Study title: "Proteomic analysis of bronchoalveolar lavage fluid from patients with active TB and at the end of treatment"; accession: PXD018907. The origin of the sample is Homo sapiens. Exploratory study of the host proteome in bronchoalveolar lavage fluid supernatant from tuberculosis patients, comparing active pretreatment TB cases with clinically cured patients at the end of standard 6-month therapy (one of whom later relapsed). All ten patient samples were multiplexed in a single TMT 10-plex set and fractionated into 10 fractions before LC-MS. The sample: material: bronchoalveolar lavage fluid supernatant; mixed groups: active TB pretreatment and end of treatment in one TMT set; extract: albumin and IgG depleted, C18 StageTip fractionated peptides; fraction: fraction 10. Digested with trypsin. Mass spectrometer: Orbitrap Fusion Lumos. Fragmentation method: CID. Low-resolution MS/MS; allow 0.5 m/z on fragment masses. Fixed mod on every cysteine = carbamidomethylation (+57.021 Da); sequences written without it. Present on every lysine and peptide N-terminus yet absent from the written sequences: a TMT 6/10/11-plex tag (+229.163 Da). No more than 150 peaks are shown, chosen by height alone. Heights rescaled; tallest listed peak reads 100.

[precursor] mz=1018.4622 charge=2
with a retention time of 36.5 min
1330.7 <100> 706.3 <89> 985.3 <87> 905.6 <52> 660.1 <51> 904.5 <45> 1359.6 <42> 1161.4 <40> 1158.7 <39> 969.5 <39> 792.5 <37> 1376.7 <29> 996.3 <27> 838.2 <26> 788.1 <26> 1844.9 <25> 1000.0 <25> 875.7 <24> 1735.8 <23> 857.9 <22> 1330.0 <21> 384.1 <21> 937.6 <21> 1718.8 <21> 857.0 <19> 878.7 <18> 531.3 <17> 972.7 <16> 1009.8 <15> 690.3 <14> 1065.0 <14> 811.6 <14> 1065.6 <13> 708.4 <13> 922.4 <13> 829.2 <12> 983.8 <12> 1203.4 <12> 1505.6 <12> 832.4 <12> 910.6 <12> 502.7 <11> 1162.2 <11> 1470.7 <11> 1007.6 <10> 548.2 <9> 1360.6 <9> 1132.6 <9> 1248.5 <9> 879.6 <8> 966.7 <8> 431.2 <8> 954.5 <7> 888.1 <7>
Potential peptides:
1. ATEEQSPGEGDGNCVTR (0.99)
Calculated mass: 2034.9116 Da; From protein: Ceruloplasmin (CP, P00450); Position in protein: 161-177; Species: Homo sapiens; Stretches of unproven order: T2-E3, G10-D11, G12-R17
Ions assigned: 706.3 y6, 1007.6 y9, 1161.4 y11, 1248.5 y12, 1376.7 y13, 1505.6 y14, 1735.8 y16, 531.3 b3, 660.1 b4, 875.7 b6, 972.7 b7, 1158.7 b9, 1330.7 b11, 1718.8 y16-NH3, 384.1 b2-H2O, 954.5 b7-H2O, 1844.9 b16-NH3, 1359.6 y13-NH3 or a12, 1009.8 precursor-H2O^2, 1162.2 y11 M+1